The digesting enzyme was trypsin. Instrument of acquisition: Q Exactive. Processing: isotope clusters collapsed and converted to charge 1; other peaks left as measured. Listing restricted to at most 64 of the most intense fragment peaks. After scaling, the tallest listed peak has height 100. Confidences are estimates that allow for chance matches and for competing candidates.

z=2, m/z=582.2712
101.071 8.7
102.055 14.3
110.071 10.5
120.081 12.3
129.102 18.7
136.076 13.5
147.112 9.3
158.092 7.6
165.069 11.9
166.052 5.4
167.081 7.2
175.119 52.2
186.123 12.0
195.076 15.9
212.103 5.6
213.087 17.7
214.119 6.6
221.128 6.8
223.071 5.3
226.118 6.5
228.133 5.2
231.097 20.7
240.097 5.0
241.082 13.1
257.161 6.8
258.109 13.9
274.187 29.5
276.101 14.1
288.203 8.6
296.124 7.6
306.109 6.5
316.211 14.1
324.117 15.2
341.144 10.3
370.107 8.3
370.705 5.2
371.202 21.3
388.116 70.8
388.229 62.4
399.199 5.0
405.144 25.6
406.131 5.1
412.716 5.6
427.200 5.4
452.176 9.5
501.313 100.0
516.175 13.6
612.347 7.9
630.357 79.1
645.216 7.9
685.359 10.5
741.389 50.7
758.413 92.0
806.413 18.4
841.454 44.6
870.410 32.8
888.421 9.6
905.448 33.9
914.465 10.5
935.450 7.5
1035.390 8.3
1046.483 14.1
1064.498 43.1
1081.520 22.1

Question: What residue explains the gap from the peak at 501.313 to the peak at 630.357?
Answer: The spacing comes out at 129.044. That corresponds to glutamate (E), residue mass 129.043.

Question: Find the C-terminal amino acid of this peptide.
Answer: Arginine [R].

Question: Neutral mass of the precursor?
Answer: It is 1162.528 Da, since (m/z − 1.00728) × 2 gives that value.

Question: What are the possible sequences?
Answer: EEM[+15.9949]QELNVR
ID confidence: confident, 99%
Also possible: nothing close

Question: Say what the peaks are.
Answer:
- imm. Q, 101.071
- a1, 102.055
- y1-NH3, 158.092
- y1, 175.119
- NV-CO internal, 186.123
- NV internal, 214.119
- LN internal, 228.133
- a2, 231.097
- QE-H2O internal, 240.097
- b2-H2O, 241.082
- y2-NH3, 257.161
- QE internal, 258.109
- y2, 274.187
- M[+15.9949]Q internal, 276.101
- y6-H2O++, 370.705
- y3-NH3, 371.202
- b3-H2O, 388.116
- y3, 388.229
- EM[+15.9949]Q internal, 405.144
- b3, 406.131
- y4, 501.313
- b4-H2O, 516.175
- y5-H2O, 612.347
- y5, 630.357
- b5-H2O, 645.216
- y6-NH3, 741.389
- y6, 758.413
- y7-CH4SO, 841.454
- y7-NH3, 888.421
- y7, 905.448

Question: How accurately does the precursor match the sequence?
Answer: Against the calculated m/z of 582.2717, the error is -0.9 ppm.

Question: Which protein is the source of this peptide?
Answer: Vimentin isoform X1 (LOC572200, A0AC58I9Y7), residues 61 to 69.